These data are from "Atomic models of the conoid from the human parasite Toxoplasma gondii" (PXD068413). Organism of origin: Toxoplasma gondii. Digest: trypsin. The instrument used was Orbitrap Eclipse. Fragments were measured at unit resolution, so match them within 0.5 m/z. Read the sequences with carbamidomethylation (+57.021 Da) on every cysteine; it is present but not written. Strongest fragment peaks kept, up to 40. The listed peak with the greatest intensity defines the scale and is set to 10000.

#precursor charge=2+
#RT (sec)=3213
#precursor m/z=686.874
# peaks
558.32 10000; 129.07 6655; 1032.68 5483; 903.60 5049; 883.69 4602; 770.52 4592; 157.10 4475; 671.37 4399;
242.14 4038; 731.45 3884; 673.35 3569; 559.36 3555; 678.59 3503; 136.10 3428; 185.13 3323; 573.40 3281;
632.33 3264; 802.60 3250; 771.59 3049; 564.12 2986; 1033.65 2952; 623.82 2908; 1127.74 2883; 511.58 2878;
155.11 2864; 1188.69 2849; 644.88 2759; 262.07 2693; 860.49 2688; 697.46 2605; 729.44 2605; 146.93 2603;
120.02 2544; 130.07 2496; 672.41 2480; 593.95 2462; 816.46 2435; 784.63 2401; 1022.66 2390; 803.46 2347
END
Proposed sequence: ALGVETAVVSDGVR (high)
Share of listed intensity explained: 28% | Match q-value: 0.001 | From protein: HECT-domain (Ubiquitin-transferase) domain-containing protein (TGME49_280660, S8GMU2) | Location: 9442-9455 | Residues whose order the peaks leave open: A1-L2, V9-R14
Annotation:
632.33 y6+
731.45 y7+
802.60 y8+
903.60 y9+
1032.68 y10+
1188.69 y12+
185.13 b2+
242.14 b3+
157.10 a2+ or y1-H2O+
1033.65 y10+ isotope